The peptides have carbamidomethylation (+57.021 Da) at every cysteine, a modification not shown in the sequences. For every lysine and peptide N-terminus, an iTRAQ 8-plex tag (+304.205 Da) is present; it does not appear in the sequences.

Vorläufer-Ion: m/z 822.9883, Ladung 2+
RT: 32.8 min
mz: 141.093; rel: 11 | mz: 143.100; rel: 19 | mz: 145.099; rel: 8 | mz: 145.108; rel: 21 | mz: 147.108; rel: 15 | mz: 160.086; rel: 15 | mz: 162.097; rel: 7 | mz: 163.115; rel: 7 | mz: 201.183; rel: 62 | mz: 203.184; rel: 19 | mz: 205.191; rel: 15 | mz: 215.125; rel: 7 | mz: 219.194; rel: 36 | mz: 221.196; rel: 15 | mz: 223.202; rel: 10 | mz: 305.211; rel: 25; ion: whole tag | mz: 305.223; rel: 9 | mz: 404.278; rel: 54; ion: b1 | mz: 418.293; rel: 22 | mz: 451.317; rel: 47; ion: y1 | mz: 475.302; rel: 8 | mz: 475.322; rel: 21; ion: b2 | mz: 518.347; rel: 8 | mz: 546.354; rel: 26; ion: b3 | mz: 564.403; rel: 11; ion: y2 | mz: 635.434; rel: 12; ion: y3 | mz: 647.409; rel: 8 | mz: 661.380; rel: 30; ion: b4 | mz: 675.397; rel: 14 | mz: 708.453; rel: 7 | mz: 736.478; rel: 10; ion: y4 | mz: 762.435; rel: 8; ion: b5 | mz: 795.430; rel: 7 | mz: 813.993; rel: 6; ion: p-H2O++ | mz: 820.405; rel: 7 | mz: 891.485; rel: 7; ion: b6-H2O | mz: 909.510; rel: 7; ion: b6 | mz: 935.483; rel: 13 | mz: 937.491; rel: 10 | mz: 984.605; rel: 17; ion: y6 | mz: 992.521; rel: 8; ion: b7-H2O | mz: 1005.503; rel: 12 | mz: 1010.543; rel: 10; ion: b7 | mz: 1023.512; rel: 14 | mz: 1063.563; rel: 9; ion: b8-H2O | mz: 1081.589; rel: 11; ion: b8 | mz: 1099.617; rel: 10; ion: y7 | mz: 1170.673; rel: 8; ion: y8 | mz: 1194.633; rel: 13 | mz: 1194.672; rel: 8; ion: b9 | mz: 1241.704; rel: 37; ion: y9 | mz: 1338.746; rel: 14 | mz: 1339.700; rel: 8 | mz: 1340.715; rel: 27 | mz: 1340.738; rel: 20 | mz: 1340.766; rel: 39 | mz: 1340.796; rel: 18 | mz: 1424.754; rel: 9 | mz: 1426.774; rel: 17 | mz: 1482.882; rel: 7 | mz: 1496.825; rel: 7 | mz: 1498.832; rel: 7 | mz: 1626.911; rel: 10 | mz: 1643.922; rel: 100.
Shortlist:
- VAADTFTALK [99%]
Chemical formula: C61[13C]14H125N17[15N]2O21
Precursor error: -5.3 ppm
Measured neutral mass: 1643.962 Da
Residues the ladder does not order: none

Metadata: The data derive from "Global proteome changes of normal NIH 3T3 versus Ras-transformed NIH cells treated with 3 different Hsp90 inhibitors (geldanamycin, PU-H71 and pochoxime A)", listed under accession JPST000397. Sample from Mus musculus. Sample conditions: material: cultured fibroblast cells; time: 24 h treatment; medium: DMEM with 10% fetal bovine serum; mixed in run: normal NIH-3T3 and Ras-transformed NIH-3T3 cells treated with vehicle (DMSO), geldanamycin, PU-H71 or pochoxime A. The digesting enzyme was trypsin. The instrument was TripleTOF 5600.